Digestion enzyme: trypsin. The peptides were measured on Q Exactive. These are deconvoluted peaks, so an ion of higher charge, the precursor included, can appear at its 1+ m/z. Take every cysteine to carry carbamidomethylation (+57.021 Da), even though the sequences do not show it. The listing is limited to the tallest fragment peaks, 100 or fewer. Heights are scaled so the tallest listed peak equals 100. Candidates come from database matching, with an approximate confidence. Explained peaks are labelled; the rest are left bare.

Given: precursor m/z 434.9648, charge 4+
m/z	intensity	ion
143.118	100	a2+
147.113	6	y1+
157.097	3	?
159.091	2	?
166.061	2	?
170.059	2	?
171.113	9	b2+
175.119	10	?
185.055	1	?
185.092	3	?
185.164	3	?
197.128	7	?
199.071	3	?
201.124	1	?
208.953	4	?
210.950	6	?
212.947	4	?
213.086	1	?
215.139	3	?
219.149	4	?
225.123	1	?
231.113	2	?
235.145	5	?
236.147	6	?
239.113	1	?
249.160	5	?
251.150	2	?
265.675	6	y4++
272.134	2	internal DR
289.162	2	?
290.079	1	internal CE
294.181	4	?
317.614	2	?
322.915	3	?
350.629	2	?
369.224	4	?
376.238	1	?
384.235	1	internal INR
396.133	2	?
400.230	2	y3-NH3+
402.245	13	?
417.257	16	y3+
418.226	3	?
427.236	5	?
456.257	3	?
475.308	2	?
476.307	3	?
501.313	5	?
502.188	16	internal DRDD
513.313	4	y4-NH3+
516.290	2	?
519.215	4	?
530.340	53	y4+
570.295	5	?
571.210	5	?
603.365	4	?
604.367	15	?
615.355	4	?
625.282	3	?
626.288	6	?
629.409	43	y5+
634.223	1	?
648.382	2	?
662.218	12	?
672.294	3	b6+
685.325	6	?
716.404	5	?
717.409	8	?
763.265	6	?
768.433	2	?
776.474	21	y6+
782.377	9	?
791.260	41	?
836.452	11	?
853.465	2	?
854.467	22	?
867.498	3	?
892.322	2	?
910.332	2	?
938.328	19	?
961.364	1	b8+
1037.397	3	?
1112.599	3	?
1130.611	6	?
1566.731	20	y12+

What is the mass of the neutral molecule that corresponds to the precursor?
1735.830 Da, i.e. (m/z − 1.00728) × 4.

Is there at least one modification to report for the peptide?
None.

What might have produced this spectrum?
GIDRDDCEFVINRK
Posterior probability: 0.99

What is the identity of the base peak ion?
Assignment for m/z 143.118: a2+, i.e. the first 2 residues (GI), charge 1+, minus CO.

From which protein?
CABIT domain-containing protein (lin-24, Q17410), residues 34 to 47.